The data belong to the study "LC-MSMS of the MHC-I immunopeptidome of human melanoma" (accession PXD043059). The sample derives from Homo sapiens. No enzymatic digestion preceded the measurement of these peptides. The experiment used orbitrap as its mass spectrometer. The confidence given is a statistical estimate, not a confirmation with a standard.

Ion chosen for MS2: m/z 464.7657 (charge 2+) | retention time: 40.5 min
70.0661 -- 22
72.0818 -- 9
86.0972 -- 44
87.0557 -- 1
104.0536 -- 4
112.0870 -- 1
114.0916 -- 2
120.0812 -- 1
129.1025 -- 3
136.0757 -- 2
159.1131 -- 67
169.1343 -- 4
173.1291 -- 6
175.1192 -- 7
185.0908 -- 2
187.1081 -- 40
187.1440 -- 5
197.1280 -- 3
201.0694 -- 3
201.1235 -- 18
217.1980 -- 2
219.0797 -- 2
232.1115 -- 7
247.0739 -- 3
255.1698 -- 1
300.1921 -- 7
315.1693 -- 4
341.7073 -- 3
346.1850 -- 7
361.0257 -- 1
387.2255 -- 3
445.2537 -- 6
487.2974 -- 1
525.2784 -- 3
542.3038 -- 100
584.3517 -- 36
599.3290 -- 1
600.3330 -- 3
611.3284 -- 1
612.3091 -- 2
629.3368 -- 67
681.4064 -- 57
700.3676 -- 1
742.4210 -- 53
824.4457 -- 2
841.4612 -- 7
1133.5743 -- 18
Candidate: SVISPVGNR (prob. 99%)
Mods: none
Monoisotopic mass: 927.5138 Da
Mass error: +3.3 ppm
Share of listed intensity explained: 74%
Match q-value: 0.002
Protein: Periodic tryptophan protein 2 homolog (PWP2, Q15269)
Protein positions: 28-36
Taxon: Homo sapiens
Order not shown by the fragments: S1-V2, G7-N8
Assignments: y1 +R (175.1192), y3 +GN (346.1850), y4 +V (445.2537), y5 +P (542.3038), y6 +S (629.3368), y6²⁺ (315.1693), y7 +I (742.4210), b2 +SV (187.1081), b3 +I (300.1921), b4 +S (387.2255), y5-NH3 (525.2784), y6-H2O (611.3284), y6-NH3 (612.3091), a2 (159.1131), internal-PV-CO (169.1343), internal-IS-CO (173.1291), internal-SP (185.0908), internal-PV (197.1280), internal-IS (201.1235), Imm-P (70.0661), Imm-V (72.0818), Imm-L/I (86.0972), Imm-N (87.0557), Imm-R-NH3 (112.0870)